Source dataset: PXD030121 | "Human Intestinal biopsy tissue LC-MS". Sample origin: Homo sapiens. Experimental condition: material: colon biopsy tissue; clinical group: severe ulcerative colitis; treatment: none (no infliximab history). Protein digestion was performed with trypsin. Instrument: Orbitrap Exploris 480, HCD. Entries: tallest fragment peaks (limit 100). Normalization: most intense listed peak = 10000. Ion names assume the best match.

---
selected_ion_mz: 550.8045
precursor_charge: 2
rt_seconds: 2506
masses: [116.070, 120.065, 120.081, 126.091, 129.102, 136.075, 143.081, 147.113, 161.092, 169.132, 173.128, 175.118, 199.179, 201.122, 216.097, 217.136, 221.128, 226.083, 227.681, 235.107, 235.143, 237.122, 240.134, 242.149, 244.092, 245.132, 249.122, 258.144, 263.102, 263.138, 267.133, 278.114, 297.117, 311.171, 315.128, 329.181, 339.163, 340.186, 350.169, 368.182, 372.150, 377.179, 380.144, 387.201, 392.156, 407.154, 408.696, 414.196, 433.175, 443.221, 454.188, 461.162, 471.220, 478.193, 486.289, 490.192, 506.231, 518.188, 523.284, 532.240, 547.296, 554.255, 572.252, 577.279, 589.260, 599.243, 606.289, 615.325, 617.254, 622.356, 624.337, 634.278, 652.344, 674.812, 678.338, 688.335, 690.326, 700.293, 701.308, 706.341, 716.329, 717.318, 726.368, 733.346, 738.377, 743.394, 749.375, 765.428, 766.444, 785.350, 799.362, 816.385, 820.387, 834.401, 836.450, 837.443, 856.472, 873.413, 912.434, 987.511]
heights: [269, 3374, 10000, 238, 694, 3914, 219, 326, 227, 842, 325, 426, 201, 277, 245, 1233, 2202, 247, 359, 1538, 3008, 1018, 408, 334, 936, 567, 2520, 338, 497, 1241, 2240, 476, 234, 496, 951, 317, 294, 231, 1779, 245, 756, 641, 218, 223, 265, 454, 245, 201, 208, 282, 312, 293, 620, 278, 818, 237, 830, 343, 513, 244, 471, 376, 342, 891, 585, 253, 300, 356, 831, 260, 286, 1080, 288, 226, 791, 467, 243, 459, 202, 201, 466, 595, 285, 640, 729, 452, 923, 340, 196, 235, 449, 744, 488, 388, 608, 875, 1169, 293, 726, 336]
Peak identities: 147.113 y1 | 486.289 y4 | 743.394 y6 | 856.472 y7 | 987.511 y8 | 245.132 b2 | 615.325 b5 | 129.102 y1-H2O | 258.144 y2-H2O | 726.368 y6-NH3 | 217.136 a2
Leading candidate: LMLQEPLEK
Reliability: 0.90
PTMs: none; Formula: C49H85N11O15S; Mass error: -0.3 ppm; Share of listed intensity explained: 9%; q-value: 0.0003; Protein match: Cytochrome c oxidase assembly protein COX19 (COX19, Q49B96); Order not shown by the fragments: Q4-E5, P6-E8